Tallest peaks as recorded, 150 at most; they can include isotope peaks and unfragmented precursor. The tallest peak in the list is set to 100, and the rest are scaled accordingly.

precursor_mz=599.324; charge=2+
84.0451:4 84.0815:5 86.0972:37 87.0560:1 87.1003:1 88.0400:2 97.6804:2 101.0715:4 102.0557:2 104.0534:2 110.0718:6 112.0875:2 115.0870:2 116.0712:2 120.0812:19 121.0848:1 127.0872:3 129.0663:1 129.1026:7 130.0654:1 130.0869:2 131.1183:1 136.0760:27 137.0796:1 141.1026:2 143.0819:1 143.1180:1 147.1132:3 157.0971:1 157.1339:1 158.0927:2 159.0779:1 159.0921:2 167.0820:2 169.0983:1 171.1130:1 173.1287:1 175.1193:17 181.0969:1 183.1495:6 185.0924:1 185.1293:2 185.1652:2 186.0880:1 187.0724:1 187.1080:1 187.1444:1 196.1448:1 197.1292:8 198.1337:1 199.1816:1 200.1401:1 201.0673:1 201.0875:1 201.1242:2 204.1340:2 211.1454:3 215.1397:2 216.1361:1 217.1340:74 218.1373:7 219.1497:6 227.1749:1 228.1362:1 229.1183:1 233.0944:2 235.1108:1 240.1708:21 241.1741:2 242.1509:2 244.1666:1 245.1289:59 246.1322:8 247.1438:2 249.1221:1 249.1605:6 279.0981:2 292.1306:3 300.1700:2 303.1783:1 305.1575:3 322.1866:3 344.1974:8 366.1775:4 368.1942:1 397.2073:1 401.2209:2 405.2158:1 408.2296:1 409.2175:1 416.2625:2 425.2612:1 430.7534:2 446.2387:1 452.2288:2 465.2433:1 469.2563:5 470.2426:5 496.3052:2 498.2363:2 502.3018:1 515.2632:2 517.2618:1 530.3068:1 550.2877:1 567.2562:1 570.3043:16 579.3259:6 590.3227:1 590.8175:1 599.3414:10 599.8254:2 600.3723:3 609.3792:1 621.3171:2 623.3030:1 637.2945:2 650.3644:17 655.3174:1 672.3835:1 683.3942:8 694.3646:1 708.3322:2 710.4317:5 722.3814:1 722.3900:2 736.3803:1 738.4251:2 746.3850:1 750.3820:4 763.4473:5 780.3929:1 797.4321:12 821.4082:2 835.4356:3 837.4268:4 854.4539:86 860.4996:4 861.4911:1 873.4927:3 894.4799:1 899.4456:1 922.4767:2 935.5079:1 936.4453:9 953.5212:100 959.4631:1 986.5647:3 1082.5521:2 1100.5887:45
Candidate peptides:
1) PFVGNLTFFR, 99%
Molecular formula: C59H84N14O13 | Calculated monoisotopic mass: 1196.6342 Da | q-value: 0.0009 | Cleavage: one end was not made by the enzyme | Residues the ladder does not order: none
Peak identities:
* 86.10 = L/I immonium
* 87.06 = N immonium
* 87.10 = L/I immonium iso1
* 112.09 = R-NH3 immonium
* 120.08 = F immonium
* 121.08 = F immonium iso1
* 129.10 = int(VG-CO)
* 157.10 = int(VG)
* 158.09 = y1-NH3
* 175.12 = y1
* 187.14 = int(LT-CO)
* 197.13 = int(LT-H2O)
* 198.13 = int(LT-H2O) iso1
* 200.14 = int(NL-CO)
* 215.14 = int(LT)
* 217.13 = a2
* 218.14 = a2 iso1
* 219.15 = int(FV-CO)
* 228.14 = int(NL)
* 245.13 = b2
* 246.13 = b2 iso1
* 247.14 = int(FV)
* 249.12 = int(TF)
* 305.16 = y2-NH3
* 322.19 = y2
* 344.20 = b3
* 401.22 = b4
* 452.23 = y3-NH3
* 469.26 = y3
* 498.24 = b5-NH3
* 515.26 = b5
* 570.30 = y4
* 590.32 = parent-H2O²⁺
* 590.82 = parent-NH3²⁺
* 683.39 = y5
* 797.43 = y6
* 837.43 = y7-NH3
* 854.45 = y7
* 935.51 = y8-H2O
* 953.52 = y8
* 1100.59 = y9

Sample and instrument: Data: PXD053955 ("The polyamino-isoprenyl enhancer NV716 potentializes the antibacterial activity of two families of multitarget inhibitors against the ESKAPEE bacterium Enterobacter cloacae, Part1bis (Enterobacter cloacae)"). The sample was obtained from Enterobacter cloacae. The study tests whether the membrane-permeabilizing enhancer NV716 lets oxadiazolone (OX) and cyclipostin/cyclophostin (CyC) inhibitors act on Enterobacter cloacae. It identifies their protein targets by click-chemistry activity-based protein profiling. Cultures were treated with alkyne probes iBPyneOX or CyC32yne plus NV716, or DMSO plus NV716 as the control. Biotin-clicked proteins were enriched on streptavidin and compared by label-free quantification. Conditions of this sample: strain: ATCC 23355; material: cell lysate; extract: streptavidin enrichment of click-labelled proteins. The protein sample was treated with trypsin for digestion. These spectra were measured on Q Exactive Plus. Where isotope peaks gave a fragment's charge, it was converted to its singly charged m/z.